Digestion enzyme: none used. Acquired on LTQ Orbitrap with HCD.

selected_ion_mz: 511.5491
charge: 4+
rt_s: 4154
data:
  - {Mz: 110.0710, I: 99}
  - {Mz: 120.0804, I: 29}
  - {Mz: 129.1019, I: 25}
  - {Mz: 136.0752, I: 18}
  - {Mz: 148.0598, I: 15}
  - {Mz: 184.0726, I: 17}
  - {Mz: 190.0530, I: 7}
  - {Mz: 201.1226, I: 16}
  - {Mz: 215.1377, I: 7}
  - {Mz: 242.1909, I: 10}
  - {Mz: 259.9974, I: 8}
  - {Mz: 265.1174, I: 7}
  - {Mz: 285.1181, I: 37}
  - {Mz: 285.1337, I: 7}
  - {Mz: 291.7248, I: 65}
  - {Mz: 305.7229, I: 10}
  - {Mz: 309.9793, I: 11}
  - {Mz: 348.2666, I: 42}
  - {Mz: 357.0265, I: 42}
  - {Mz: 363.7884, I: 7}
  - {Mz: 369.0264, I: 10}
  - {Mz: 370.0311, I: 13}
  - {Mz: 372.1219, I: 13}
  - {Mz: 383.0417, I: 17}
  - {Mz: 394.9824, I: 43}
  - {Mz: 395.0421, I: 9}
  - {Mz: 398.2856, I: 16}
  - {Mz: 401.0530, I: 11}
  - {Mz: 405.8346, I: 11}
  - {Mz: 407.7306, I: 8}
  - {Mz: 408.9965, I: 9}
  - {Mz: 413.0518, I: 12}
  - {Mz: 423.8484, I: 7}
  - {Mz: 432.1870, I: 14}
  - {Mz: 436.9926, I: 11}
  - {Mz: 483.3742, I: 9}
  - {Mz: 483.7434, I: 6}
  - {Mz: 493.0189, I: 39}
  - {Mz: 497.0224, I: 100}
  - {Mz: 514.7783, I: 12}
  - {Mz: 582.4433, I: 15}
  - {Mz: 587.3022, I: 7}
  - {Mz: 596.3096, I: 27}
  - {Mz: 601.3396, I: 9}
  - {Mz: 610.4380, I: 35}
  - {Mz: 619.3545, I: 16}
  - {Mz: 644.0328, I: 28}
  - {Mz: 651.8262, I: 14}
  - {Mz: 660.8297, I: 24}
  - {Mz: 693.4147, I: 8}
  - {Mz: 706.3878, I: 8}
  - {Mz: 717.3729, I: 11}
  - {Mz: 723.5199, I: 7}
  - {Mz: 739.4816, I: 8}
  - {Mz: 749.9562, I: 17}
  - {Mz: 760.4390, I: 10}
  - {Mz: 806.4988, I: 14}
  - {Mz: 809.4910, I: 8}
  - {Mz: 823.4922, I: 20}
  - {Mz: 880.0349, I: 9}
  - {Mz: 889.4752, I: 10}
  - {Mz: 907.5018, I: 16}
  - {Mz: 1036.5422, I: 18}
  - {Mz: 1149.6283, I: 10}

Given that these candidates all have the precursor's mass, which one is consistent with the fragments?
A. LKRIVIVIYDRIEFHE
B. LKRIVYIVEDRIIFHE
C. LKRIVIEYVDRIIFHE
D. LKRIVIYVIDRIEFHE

The answer is LKRIVIEYVDRIIFHE, option C. Matched b and y fragment ions: 14 for A, 15 for B, 18 for C and 14 for D.

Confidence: 99%
Explained peaks:
110.0710  Imm-H
285.1181  y2
610.4380  b5
120.0804  Imm-F
644.0328  y15+++
596.3096  y9++
660.8297  y10++
136.0752  Imm-Y
749.9562  b12++
398.2856  b3
148.0598  y1
582.4433  a5
432.1870  y3
806.4988  b13++
651.8262  y10-H2O++
514.7783  y8++
717.3729  y11++
305.7229  b5++
601.3396  y14+++
880.0349  b14++
407.7306  y6++
693.4147  b11++
723.5199  b6
587.3022  y9-H2O++